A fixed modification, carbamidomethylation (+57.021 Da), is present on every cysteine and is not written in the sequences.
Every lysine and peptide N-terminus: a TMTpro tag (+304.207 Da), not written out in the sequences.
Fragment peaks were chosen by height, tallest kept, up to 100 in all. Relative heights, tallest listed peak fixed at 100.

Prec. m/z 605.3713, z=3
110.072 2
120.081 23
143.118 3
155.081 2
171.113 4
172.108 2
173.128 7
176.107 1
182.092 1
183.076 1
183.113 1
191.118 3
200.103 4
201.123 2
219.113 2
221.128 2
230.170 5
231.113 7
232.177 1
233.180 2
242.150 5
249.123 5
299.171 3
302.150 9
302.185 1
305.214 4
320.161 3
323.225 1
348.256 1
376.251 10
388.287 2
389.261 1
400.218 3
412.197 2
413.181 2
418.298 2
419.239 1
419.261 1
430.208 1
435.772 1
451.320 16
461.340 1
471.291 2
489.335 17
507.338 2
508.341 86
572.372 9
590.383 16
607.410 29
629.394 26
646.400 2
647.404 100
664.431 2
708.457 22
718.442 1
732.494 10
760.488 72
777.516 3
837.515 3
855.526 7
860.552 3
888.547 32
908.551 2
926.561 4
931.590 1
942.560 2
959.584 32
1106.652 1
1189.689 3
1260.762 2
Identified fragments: 451.32 y1 | 508.34 y2 | 607.41 y3 | 708.46 y4 | 855.53 y5 | 926.56 y6 | 376.25 b1 | 489.34 b2 | 590.38 b3 | 647.40 b4 | 760.49 b5 | 888.55 b6 | 959.58 b7 | 1106.65 b8 | 837.52 y5-H2O | 419.26 y5-H2O(2+) | 908.55 y6-H2O | 572.37 b3-H2O | 629.39 b4-H2O | 942.56 b7-NH3 | 1189.69 b9-H2O | 348.26 a1 | 461.34 a2 | 732.49 a5 | 860.55 a6 | 931.59 a7 | 143.12 internal-GL-CO | 171.11 internal-GL | 172.11 internal-QA-CO | 173.13 internal-TV-CO | 183.11 internal-TV-H2O | 191.12 internal-AF-CO | 200.10 internal-QA | 201.12 internal-TV | 219.11 internal-AF | 221.13 internal-FT-CO | 231.11 internal-FT-H2O | 242.15 internal-LQ | 249.12 internal-FT | 299.17 internal-GLQ | 302.15 internal-AFT-H2O | 320.16 internal-AFT | 400.22 internal-TGLQ | 120.08 imm. F | 305.21 cleaved tag
Peptide matches: {"AITGLQAFTVGK": "99%"}
Theoretical neutral mass: 1813.0959 Da
Explained intensity: 93%
Cleavages seen: 11 of 11
Source protein: Glutaryl-CoA dehydrogenase, mitochondrial (GCDH, A0A9F2R063)
Residues: 89-100
Protein's organism: Python bivittatus
Observed mass: 1813.092 Da

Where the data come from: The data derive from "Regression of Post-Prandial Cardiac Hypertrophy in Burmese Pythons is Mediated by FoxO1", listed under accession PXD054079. The biological source of the sample is Python bivittatus. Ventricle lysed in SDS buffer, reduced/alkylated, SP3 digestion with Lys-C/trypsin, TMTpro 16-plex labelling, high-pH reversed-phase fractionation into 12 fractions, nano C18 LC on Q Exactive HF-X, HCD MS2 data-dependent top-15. Conditions of this sample: material: heart ventricle tissue; mixed: pooled feeding timepoints (TMT multiplex). Peptides were produced with trypsin as the protease. Data acquired on Q Exactive HF-X. Multiply charged fragments may be listed at their singly charged m/z, since the data were charge-deconvoluted.